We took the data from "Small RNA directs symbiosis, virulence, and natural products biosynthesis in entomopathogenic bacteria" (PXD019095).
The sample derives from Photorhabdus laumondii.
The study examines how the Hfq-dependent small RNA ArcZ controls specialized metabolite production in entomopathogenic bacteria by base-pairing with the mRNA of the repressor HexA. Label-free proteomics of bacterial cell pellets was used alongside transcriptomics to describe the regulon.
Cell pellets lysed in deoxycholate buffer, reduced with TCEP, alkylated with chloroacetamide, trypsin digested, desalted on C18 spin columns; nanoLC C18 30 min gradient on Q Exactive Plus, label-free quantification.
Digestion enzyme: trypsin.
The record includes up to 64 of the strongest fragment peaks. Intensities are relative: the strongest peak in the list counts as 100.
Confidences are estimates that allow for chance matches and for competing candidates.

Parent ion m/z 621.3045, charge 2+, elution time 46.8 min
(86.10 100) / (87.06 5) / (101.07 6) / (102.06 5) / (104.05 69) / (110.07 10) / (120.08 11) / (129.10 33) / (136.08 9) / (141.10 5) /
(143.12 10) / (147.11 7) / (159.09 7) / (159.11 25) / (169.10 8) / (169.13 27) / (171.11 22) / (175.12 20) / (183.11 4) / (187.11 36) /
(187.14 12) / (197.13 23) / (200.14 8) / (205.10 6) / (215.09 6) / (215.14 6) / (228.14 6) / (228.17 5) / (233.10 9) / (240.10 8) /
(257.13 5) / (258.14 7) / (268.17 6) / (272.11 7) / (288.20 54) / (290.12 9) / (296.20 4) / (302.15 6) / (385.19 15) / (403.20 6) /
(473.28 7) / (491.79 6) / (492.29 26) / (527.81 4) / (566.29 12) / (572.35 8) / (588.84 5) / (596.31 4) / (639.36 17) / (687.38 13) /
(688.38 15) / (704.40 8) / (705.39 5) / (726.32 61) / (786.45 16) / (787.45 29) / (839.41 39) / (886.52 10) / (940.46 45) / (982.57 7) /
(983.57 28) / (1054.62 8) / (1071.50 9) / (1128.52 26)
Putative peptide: LGMTIC(cam)YDLR
Estimated confidence: 99%
Alternatives: none in contention
PTMs: carbamidomethylation on C6 | Theoretical neutral mass: 1240.5944 Da | Precursor mass error: +0.0 ppm | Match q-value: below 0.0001 | Measured neutral mass: 1240.594 Da | Order not fixed by the main ion series: Y7-D8
Explained peaks: immonium L/I at 86.10 | immonium M at 104.05 | immonium Y at 136.08 | a2 at 143.12 | b2 at 171.11 | y1 at 175.12 | internal-TI-CO at 187.14 | internal-TI-H2O at 197.13 | internal-MT-CO at 205.10 | internal-MT-H2O at 215.09 | internal-TI at 215.14 | internal-MT at 233.10 | internal-GMT-H2O at 272.11 | y2 at 288.20 | internal-GMT at 290.12 | b3 at 302.15 | b4-H2O at 385.19 | b4 at 403.20 | y4 at 566.29 | y5 at 726.32 | y7 at 940.46 | y8 at 1071.50 | y9 at 1128.52
Apparently also in the isolation window: SVAPVVDVLQGR, charge 2, m/z 620.36; its peaks: b2 at 187.11 | b3 at 258.14 | y4 at 473.28 | y5 at 572.35 | y6 at 687.38 | y7 at 786.45 | y9 at 982.57